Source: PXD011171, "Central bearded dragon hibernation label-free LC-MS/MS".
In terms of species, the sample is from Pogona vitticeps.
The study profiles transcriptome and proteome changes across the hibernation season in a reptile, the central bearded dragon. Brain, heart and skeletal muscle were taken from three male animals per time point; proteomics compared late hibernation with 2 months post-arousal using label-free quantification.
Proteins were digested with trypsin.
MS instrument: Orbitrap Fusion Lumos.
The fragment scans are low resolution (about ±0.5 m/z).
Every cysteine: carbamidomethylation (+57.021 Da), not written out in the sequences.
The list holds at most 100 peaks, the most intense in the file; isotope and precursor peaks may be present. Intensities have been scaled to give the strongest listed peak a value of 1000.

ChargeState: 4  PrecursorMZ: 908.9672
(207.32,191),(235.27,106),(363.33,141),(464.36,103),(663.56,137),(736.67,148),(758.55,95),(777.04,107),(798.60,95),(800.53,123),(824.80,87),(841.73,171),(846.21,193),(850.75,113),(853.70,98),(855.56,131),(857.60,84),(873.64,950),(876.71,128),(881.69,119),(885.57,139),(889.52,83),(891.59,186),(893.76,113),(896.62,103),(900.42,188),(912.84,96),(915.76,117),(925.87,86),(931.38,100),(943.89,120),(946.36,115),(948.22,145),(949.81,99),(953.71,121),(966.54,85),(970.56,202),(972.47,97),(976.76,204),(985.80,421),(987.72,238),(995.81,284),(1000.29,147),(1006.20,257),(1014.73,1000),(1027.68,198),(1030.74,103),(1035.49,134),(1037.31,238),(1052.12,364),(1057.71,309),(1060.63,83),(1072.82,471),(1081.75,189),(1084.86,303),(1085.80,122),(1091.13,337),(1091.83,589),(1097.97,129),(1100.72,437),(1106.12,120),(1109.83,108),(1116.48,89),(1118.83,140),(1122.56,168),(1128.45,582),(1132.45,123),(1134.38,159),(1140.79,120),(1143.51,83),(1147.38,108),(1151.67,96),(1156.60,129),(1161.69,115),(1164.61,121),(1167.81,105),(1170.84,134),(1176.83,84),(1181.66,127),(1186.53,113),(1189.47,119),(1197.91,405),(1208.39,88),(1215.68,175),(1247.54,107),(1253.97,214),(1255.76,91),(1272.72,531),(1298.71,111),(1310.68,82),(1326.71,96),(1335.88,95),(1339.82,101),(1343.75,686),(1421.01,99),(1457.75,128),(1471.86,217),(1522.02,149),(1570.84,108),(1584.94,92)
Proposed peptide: AYQTQGGSGNYLHLAVSATELKAGDNLPINFNLR
Estimated probability: 0.98
Other candidates: none in contention
Molecular formula: C160H250N46O51; Theoretical neutral mass: 3631.8383 Da; Backbone bonds with an ion: 16 of 33; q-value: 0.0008; Observed mass: 3631.840 Da; Order taken from the database: A1-Y2, G6-S8, G9-Y11, L12-H13, L14-S17, A18-T19, N26-L27, P28-R34
Annotation:
y29^3	1014.73
y7	873.64
y12	1343.75
y21^2	1128.45
y11	1272.72
y9	1100.72
y31^3	1091.13
y30^3	1057.71
y13	1471.86
y23^2	1253.97
b21^2	1081.75
y10	1215.68
b3	363.33
y7-H2O	855.56
y17^2	943.89
b2	235.27
b4	464.36
y26^2	1421.01
y14	1584.94
y15^2	857.60